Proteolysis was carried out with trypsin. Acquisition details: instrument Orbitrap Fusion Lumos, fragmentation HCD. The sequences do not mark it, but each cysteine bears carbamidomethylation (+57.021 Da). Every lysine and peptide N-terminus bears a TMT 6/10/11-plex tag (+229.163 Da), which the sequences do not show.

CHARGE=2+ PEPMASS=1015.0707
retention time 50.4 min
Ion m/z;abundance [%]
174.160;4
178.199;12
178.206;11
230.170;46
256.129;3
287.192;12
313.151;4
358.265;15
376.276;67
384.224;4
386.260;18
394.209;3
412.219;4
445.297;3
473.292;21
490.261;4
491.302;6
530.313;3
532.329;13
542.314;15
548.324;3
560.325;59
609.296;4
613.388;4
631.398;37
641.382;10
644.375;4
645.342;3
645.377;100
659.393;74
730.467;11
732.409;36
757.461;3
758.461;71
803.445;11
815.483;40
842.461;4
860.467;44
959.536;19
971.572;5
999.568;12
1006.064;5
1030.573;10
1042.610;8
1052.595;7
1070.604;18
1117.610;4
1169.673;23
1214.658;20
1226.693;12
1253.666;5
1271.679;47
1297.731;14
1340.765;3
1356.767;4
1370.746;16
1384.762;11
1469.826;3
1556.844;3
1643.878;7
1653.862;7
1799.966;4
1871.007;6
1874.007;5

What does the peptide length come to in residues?
It has 18 residues.

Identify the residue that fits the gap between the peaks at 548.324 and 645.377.
The gap equals 97.053 and corresponds to proline (P), which has a residue mass of 97.053.

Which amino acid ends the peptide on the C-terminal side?
Lysine, symbol K.

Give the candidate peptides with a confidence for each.
GVSSVVGPSAVGASPGDK
Certainty: 99%
Runners-up: n/a

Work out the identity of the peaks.
y4 645.377
b5 659.393
b6 758.461
y1 376.276
b4 560.325
y12 1271.679
intact tag 230.170
y7 860.467
b7 815.483
a5 631.398
y5 732.409
b11 1169.673
b3 473.292
y11 1214.658
y8 959.536
b2 386.260
b10 1070.604
y13 1370.746
a2 358.265
b4-H2O 542.314
b13 1297.731
a4 532.329
b9 999.568
b12 1226.693
b1 287.192
b14 1384.762
y6 803.445
a6 730.467
y9 1030.573
b5-H2O 641.382
a10 1042.610
b17 1653.862
b10-H2O 1052.595
y16 1643.878
y2 491.302
y12-H2O 1253.666
prec-H2O 2+ 1006.064
a9 971.572
y10 1117.610
internal-PSAVG 412.219
y7-H2O 842.461
a14 1356.767
internal-GPSA 313.151
y15 1556.844
internal-PSA 256.129
a3 445.297
y3 548.324
y14 1469.826
y3-H2O 530.313

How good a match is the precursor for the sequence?
Error in ppm: +0.6 (calculated m/z 1015.0701).

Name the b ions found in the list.
b1, b2, b3, b4, b5, b6, b7, b9, b10, b11, b12, b13, b14 and b17.